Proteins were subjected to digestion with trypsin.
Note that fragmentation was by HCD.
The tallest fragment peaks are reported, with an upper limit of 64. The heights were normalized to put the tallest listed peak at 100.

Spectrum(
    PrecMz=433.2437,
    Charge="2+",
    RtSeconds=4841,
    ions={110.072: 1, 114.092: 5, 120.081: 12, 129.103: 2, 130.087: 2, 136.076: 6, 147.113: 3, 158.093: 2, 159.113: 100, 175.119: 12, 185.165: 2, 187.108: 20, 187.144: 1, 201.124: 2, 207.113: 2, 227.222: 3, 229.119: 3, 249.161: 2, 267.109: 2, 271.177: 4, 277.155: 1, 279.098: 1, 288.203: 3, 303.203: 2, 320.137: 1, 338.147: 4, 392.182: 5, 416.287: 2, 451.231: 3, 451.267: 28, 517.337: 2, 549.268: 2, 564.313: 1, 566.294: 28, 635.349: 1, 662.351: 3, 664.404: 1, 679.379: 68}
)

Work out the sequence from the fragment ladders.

Neutral precursor mass: 864.473 Da, from m/z 433.2437 at charge 2+.

y series, read from the C-terminus, beginning at water plus a proton (19.018):
y1 175.119: +156.101 = R
y2 288.203: +113.084 = L/I
y3 451.267: +163.064 = Y
y4 566.294: +115.027 = D
y5 679.379: +113.085 = L/I
Gap from the last y ion to MH+: 186.10 = a gap that fits S + V (order open)

Together the steps give <186.10>LDYLR, with each open stretch written as its mass. Any L could be I.

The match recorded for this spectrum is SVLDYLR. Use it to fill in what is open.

SV weighs 186.100, for the gap of 186.10.
Its calculated mass is 864.471 Da, and the precursor gives 864.473.

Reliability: confident, 99%
Ions assigned:
immonium Y: 136.076
y1-NH3: 158.093
a2: 159.113
y1: 175.119
b2: 187.108
internal LD-CO: 201.124
internal LD: 229.119
internal YL-CO: 249.161
y2-NH3: 271.177
internal YL: 277.155
internal DY: 279.098
y2: 288.203
internal LDY: 392.182
y3: 451.267
y4-NH3: 549.268
y4: 566.294
y5-NH3: 662.351
y5: 679.379